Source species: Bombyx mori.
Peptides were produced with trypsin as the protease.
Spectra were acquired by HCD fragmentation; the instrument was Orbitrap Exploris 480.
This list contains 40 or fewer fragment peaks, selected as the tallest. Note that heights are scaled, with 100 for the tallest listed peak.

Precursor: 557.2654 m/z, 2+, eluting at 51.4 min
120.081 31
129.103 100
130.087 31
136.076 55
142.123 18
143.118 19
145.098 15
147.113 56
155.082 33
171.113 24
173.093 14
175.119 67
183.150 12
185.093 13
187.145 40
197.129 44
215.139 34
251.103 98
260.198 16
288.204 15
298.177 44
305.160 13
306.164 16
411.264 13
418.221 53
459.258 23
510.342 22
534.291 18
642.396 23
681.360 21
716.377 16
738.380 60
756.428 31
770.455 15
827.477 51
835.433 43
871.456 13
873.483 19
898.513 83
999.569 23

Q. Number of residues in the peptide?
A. It contains 10 residues.

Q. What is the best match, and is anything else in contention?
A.
* DYPGFSTAQK (confidence 99%)

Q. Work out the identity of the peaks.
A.
147.113,y1
534.291,y5
681.360,y6
738.380,y7
835.433,y8
418.221,y8++
129.103,y1-H2O
130.087,y1-NH3
251.103,a2
120.081,Imm-F
136.076,Imm-Y

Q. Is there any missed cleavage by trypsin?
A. Zero missed sites.

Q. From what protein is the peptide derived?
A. Isovaleryl-CoA dehydrogenase, mitochondrial (ivd, B5UB85), residues 223 to 232.

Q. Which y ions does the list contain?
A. y1, y5, y6, y7 and y8.